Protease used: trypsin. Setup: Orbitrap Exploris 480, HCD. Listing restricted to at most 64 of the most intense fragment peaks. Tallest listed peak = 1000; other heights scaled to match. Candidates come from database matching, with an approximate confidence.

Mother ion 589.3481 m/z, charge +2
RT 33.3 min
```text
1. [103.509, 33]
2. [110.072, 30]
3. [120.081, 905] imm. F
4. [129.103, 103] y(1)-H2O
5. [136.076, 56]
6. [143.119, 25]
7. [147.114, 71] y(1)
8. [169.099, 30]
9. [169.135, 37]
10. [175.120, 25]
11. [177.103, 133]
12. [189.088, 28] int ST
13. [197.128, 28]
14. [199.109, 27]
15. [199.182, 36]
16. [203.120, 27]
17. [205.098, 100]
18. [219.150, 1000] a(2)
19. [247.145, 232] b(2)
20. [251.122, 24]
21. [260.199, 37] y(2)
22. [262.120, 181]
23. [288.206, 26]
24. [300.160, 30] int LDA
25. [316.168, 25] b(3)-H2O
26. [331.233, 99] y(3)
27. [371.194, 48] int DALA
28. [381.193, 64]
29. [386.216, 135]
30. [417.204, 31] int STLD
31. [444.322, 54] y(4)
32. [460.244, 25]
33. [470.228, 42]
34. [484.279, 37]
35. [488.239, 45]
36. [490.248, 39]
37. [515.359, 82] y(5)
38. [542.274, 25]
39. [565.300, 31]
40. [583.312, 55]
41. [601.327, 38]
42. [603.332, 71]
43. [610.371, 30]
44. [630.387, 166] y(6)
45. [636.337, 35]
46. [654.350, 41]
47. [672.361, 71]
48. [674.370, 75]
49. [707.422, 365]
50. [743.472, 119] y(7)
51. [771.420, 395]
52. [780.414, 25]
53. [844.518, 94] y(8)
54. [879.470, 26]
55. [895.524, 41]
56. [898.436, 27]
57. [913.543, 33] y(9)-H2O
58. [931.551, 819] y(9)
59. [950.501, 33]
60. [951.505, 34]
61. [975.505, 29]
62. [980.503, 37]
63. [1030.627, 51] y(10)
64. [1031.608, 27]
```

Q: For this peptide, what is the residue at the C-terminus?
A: It is lysine (K).

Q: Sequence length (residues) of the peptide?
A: 11 residues in total.

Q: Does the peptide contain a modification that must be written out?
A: No, none.

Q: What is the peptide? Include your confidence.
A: FVSTLDALALK, probability 99%
Further peaks fit a co-eluting peptide: GFGFPALAM(ox)PR, 2+, precursor 590.31. Ions: y(1) 175.120, b(2) 205.098, b(3) 262.120, y(4) 490.248, y(5) 603.332, y(6) 674.370, y(7) 771.420